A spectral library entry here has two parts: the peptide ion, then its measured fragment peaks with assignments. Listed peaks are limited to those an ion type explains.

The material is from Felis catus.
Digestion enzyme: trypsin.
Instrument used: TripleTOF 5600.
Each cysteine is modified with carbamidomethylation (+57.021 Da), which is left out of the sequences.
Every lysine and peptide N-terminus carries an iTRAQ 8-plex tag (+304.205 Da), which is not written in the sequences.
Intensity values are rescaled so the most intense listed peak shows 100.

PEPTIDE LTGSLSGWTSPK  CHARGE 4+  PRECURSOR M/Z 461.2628
159.092 100 W immonium
305.212 55 whole tag
390.294 9 a1
418.289 69 b1
451.315 75 y1
501.333 11 b2-18
519.348 9 b2
548.370 21 y2
576.362 13 b3
635.404 9 y3
645.393 18 b4-18
663.407 12 b4
736.444 9 y4
Match probability: 0.90

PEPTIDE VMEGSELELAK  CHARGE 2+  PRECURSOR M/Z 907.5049
305.211 28 whole tag
376.279 10 a1
404.278 100 b1
451.314 56 y1
522.354 37 y2
535.330 19 b2
635.444 19 y3
664.365 44 b3
790.408 9 b5-18
808.429 14 b5
877.566 18 y5
898.510 10 precursor-18(2+)
937.458 22 b6
1032.525 9 b7-18
1050.547 19 b7
1150.677 11 y8
1179.597 29 b8
1274.651 11 b9-18
1279.691 16 y9
1292.662 28 b9
1363.683 23 b10
1410.725 30 y10
Match probability: 0.99